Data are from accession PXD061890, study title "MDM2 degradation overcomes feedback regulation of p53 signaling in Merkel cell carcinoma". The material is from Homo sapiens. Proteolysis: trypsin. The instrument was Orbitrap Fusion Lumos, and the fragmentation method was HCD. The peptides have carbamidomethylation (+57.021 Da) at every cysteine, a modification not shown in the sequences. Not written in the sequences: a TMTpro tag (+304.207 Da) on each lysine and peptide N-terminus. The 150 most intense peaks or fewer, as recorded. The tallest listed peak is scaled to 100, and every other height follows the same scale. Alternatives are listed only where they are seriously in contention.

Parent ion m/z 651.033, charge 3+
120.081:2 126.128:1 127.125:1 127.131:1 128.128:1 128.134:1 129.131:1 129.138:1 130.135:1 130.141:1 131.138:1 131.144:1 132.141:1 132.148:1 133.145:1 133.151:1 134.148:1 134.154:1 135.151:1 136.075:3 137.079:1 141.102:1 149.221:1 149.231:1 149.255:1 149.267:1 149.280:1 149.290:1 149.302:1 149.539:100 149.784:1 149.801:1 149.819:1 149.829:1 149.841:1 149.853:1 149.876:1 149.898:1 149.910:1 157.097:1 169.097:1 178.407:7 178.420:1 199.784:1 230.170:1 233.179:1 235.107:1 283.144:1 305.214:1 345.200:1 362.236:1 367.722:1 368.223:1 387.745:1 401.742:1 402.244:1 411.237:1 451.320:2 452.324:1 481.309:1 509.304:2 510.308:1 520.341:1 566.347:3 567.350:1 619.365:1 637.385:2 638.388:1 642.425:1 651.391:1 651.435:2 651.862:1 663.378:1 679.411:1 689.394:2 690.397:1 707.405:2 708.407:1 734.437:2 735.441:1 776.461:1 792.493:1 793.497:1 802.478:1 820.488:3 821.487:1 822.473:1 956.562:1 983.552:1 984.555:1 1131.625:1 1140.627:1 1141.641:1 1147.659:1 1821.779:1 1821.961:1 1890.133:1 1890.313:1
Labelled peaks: y1 = 451.320, y2 = 566.347, y3 = 637.385, y4 = 734.437, y4++ = 367.722, y5++ = 411.237, b1 = 362.236, b2 = 509.304, b4 = 707.405, b5 = 820.488, b6 = 983.552, b4-H2O = 689.394, b5-H2O = 802.478, a2 = 481.309, a4 = 679.411, a5 = 792.493, immonium F = 120.081, immonium Y = 136.075, whole tag = 305.214, reporter = 126.128, reporter = 127.125, reporter = 127.131, reporter = 128.128, reporter = 128.134, reporter = 129.131, reporter = 129.138, reporter = 130.135, reporter = 130.141, reporter = 131.138, reporter = 131.144, reporter = 132.141, reporter = 132.148, reporter = 133.145, reporter = 133.151, reporter = 134.148, reporter = 134.154, reporter = 135.151, immonium Y iso1 = 137.079, y4++ iso1 = 368.223, y1 iso1 = 452.324, b2 iso1 = 510.308, y2 iso1 = 567.350, y3 iso1 = 638.388, b4-H2O iso1 = 690.397, b4 iso1 = 708.407, y4 iso1 = 735.441, a5 iso1 = 793.497, b5 iso1 = 821.487, b6 iso1 = 984.555
First choice: GFPTIYFSPAN(deam)K [0.99]
Mods: deamidation on N11; Chemical formula: C81[13C]14H141N15[15N]4O24; Matched intensity: 29%; Protein match: Protein disulfide-isomerase A3 (PDIA3, P30101); Location: 449-460; Taxon: Homo sapiens; Order not fixed by the main ion series: P3-T4